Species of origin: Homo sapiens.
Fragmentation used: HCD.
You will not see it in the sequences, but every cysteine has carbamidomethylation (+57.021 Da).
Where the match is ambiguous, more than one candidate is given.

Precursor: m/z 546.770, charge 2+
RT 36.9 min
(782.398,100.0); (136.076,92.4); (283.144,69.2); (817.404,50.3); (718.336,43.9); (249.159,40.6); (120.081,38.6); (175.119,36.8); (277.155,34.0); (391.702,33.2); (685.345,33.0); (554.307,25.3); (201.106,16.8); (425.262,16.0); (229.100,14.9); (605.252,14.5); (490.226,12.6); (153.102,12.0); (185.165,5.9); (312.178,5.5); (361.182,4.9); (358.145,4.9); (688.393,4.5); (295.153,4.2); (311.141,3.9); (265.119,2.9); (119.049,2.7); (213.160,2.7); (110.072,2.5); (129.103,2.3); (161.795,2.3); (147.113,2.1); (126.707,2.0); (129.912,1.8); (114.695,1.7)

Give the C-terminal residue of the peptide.
R = arginine.

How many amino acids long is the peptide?
Number of residues: 8.

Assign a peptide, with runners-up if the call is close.
YFPMELHR 99%

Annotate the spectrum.
imm H = 110.072, imm F = 120.081, imm Y = 136.076, y(1) = 175.119, int(PM-CO) = 201.106, int(PM) = 229.100, a(2) = 283.144, y(2)-NH3 = 295.153, b(2) = 311.141, y(2) = 312.178, int(PME) = 358.145, y(6)²⁺ = 391.702, y(3) = 425.262, y(4) = 554.307, y(5) = 685.345, y(6) = 782.398

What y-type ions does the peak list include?
y1, y2, y3, y4, y5 and y6.

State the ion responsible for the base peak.
Identity of m/z 782.398: y(6) - the last 6 residues (PMELHR), charge 1+.